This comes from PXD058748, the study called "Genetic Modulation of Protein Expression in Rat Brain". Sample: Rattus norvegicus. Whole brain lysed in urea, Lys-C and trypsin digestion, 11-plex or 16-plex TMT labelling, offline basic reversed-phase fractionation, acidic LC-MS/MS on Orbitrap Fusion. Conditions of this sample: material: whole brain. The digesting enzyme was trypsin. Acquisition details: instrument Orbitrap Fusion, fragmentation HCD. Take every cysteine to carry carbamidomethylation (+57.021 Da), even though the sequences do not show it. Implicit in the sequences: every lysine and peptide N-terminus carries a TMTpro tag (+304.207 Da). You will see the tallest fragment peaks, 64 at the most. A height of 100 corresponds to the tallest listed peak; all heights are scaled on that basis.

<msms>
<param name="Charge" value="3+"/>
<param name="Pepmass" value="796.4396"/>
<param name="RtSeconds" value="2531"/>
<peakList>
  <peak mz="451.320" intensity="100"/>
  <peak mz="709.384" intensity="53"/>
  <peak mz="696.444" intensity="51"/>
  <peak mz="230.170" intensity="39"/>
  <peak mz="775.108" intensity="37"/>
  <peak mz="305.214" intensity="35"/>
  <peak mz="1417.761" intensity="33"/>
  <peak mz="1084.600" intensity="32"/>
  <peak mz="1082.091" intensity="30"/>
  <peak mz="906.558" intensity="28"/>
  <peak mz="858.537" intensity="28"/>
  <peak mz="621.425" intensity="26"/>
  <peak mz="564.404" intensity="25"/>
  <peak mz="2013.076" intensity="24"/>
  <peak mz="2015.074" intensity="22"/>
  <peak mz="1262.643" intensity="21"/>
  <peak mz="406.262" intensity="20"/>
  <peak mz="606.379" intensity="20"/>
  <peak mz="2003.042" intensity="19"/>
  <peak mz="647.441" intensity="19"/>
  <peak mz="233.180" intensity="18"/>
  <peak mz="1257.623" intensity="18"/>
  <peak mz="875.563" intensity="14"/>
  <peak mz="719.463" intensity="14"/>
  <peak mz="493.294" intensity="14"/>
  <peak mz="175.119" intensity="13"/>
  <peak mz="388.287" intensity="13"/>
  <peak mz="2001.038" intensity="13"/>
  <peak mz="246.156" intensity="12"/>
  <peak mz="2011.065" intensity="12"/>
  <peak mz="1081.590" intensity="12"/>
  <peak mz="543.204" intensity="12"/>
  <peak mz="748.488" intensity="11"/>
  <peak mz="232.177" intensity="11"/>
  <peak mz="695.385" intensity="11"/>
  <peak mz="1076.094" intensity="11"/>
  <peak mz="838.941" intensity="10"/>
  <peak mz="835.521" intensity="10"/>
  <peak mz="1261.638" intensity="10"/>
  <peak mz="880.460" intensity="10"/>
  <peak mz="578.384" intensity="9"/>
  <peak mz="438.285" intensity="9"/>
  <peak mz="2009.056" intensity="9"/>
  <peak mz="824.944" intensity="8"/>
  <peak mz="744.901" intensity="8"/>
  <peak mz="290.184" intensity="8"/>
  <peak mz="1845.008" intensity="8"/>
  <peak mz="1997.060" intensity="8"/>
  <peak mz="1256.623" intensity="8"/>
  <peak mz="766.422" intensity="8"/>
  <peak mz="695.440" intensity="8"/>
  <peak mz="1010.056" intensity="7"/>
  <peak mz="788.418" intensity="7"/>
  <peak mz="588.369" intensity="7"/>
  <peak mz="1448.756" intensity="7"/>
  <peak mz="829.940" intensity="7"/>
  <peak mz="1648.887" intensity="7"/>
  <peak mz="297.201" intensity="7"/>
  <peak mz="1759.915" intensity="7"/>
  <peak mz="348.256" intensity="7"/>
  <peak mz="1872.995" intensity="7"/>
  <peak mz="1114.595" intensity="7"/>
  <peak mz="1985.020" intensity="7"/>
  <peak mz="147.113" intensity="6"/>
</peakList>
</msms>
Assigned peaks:
* 305.21 = whole tag
* 406.26 = b1
* 438.29 = b5^2
* 451.32 = y1
* 493.29 = b2
* 543.20 = int. PGGSED
* 564.40 = y2
* 578.38 = a3
* 588.37 = b3-18
* 606.38 = b3
* 647.44 = y3-64
* 709.38 = b11^2
* 719.46 = b4
* 744.90 = b12^2
* 748.49 = y4-64
* 775.11 = precursor-64^3
* 788.42 = b13^2
* 829.94 = b14-18^2
* 835.52 = y5-64
* 838.94 = b14^2
* 858.54 = b5-17
* 875.56 = b5
* 906.56 = y6-64
* 1417.76 = b11
* 1448.76 = y12-64
* 1759.92 = b15-64
* 1873.00 = b16-64
Candidate sequences:
  TSILRPGGSEDASTM(ox)LK - high
Modified residues: oxidation on M15
Formula: C89[13C]14H177N23[15N]4O34S
Precursor mass error: -2.2 ppm
Share of listed intensity explained: 51%
Bonds covered: 11 of 16
Protein: Thimet oligopeptidase (Thop1, P24155)
Location: 643-659
Stretches of unproven order: P6-D11